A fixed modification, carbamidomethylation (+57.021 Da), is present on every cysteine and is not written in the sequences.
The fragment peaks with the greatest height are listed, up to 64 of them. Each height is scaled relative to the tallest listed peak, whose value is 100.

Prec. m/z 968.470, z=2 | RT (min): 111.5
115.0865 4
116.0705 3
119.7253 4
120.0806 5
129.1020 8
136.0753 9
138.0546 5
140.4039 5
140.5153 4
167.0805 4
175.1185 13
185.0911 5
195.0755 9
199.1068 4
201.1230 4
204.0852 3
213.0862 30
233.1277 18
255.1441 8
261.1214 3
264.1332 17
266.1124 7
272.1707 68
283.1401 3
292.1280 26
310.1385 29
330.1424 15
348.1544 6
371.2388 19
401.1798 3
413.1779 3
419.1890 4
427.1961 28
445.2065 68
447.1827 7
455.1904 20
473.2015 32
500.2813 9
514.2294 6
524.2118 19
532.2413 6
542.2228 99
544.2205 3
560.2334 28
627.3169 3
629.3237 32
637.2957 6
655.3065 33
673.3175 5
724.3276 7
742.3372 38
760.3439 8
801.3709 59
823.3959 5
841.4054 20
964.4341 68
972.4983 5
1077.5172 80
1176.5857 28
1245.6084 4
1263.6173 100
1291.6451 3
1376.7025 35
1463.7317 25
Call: [Delta:H(2)C(2)]-EGPYSISVLYGDEEVPR
Certainty: probable, 85%
Mods: an acetaldehyde adduct on the N-terminus; Monoisotopic mass: 1934.9262 Da; Backbone bonds with an ion: 14 of 16; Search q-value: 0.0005; Protein: Filamin-A (FLNA, P21333); Residues: 1516-1532; Taxon: Homo sapiens; Measured neutral mass: 1934.925 Da; Order taken from the database: E1-G2, G11-D12
Peaks accounted for:
136.0753: immonium Y
175.1185: y1
185.0911: a2
195.0755: b2-H2O
201.1230: int(SI)
213.0862: b2
233.1277: int(PY-CO)
255.1441: y2-NH3
261.1214: int(PY)
272.1707: y2
292.1280: b3-H2O
310.1385: b3
330.1424: int(PYS-H2O)
348.1544: int(PYS)
371.2388: y3
445.2065: a4
455.1904: b4-H2O
473.2015: b4
500.2813: y4
532.2413: a5
542.2228: b5-H2O
560.2334: b5
629.3237: y5
655.3065: b6-H2O
673.3175: b6
742.3372: b7-H2O
760.3439: b7
801.3709: y7
841.4054: b8-H2O
964.4341: y8
972.4983: b9
1077.5172: y9
1176.5857: y10
1245.6084: y11-H2O
1263.6173: y11
1376.7025: y12
1463.7317: y13

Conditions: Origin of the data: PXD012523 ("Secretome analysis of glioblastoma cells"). Organism(s): Homo sapiens. The sample: strain: LN308 glioblastoma cell line; material: conditioned medium (secretome); medium: serum-free DMEM; extract: ethanol-precipitated proteins, tryptic digest. enzyme=trypsin. Instrument: Q Exactive, HCD.